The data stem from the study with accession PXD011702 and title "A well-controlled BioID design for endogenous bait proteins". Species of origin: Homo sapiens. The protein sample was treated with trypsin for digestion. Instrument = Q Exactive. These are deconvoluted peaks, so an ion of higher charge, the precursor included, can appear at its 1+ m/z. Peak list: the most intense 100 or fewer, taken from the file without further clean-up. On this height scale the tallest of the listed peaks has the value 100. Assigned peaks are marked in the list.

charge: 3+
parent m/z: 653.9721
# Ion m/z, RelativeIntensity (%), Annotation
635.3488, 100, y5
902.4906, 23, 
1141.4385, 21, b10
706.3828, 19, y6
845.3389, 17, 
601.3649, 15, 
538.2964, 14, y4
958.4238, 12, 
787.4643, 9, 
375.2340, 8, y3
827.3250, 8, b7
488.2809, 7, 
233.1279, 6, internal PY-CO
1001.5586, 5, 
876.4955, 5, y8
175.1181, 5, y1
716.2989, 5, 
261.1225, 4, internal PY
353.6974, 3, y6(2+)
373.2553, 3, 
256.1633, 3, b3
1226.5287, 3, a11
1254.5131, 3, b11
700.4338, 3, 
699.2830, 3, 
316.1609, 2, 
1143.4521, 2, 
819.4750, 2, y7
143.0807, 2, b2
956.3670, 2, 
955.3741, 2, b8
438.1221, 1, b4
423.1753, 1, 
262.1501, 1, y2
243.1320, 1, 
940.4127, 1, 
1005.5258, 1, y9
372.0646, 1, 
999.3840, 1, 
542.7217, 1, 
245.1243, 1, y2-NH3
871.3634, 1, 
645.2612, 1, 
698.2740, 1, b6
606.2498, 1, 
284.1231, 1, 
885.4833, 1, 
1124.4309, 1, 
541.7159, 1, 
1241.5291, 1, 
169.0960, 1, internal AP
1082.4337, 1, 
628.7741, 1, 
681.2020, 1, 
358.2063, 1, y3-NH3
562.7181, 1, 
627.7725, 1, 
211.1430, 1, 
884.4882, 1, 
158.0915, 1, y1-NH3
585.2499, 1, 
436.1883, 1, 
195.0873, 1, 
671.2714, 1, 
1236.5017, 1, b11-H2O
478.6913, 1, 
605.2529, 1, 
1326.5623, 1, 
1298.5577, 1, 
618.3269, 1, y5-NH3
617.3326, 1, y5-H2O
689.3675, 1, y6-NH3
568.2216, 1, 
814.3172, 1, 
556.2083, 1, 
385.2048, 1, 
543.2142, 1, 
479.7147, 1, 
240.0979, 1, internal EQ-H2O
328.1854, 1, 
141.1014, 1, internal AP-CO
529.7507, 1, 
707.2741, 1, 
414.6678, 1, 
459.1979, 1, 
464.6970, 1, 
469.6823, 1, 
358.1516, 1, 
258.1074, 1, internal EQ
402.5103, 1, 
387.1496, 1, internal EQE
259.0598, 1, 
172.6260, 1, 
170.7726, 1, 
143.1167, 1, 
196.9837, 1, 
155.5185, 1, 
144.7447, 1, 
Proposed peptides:
1. AALELFEQEGLAPYLSR, carrying an iron(III) ion in place of three protons (+52.911 Da) at an undetermined site | 90%
Protein match: Bifunctional ligase/repressor BirA (birA, P06709)
Protein positions: 248-264
Organism: Escherichia coli
Measured neutral mass: 1958.894 Da